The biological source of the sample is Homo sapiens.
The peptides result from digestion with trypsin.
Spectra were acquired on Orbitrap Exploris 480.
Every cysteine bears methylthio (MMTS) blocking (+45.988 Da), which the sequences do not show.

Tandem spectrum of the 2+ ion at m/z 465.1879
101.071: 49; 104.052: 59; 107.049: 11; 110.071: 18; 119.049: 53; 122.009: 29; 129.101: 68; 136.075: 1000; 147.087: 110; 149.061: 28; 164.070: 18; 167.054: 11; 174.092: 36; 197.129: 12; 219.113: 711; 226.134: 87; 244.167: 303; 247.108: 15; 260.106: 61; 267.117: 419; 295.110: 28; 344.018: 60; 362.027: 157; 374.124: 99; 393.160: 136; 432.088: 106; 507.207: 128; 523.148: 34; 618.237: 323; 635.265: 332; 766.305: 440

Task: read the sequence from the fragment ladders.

Taking the precursor at m/z 465.1879 with its charge of 2+, we get a neutral mass of 928.361 Da.

y ladder, read from the C-terminal end, beginning with water plus a proton (19.018):
y2 244.167: +225.149 = possibly K + P
y3 393.160: +148.993 = C(+45.99)
y4 507.207: +114.047 = N
y5 635.265: +128.058 = Q
y6 766.305: +131.040 = M
Remaining mass between the last y ion and MH+: 163.06 = Y

From these steps alone: YMQNC[225.149].

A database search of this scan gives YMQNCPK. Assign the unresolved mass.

225.149: PK, 225.148 by calculation
Total: 928.361 Da calculated, 928.361 Da from the precursor.

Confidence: confident
Labelled peaks: 136.075: immonium Y; 766.305: y6; 267.117: a2; 635.265: y5; 618.237: y5-NH3; 244.167: y2; 393.160: y3; 507.207: y4; 129.101: y1-H2O; 260.106: int MQ; 104.052: immonium M; 101.071: immonium Q; 523.148: int MQNC; 295.110: b2